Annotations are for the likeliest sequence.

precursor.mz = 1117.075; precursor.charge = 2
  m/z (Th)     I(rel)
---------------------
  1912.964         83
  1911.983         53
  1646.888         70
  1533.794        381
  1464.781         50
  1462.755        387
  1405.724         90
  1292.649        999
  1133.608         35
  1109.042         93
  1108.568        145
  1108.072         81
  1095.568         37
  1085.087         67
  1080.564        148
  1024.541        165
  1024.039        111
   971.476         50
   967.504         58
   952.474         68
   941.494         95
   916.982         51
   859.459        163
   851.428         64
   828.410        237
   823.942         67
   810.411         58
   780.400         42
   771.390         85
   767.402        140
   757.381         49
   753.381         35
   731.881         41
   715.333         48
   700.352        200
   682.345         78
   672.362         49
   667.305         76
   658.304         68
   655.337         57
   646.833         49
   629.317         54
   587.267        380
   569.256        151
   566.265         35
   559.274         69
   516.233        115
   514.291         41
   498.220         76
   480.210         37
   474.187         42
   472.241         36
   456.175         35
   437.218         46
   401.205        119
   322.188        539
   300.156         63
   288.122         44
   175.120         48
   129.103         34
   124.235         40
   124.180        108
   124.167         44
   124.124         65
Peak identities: y1 +R 175.120, y2 +F 322.188, y3 +D 437.218, y5 +TE 667.305, y7 +AL 851.428, y8 +T 952.474, y9 +K 1080.564, y11 +PD 1292.649, y11^2+ 646.833, y12 +L 1405.724, y13 +G 1462.755, y13^2+ 731.881, y14 +A 1533.794, y14^2+ 767.402, y15 +I 1646.888, y15^2+ 823.942, y16^2+ +A 859.459, y17^2+ +D 916.982, y18^2+ +T 967.504, y19^2+ +L 1024.039, b3 +ADL 300.156, b4 +T 401.205, b5 +D 516.233, b6 +A 587.267, b7 +I 700.352, b8 +A 771.390, b9 +G 828.410, b10 +L 941.494, b5-H2O 498.220, b6-H2O 569.256, b7-H2O 682.345, b8-H2O 753.381, a6 559.274, a7 672.362, p-H2O^2+ 1108.072, p-NH3^2+ 1108.568, int TDA 288.122, y19^2+ 13C 1024.541
Best match: ADLTDAIAGLPDKTALTEDFR
Probability correct: 0.99
Mods: none | Calculated mass: 2232.1274 Da | Bond coverage: 16 of 20 | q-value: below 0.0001 | Source protein: RagB/SusD domain-containing protein (Celly_2351, F0RGW6) | Position in protein: 190-210 | Order not shown by the fragments: A1-D2, P11-D12, A15-L16, T17-E18

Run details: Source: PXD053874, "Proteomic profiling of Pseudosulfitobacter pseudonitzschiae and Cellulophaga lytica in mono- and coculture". Organisms in this study: Cellulophaga lytica and Pseudosulfitobacter pseudonitzschiae. Sample details: material: cells from agar colonies; medium: RMAR agar (1.2% agar). enzyme=trypsin. The measurements used Orbitrap Exploris 480 as the mass spectrometer and HCD for fragmentation.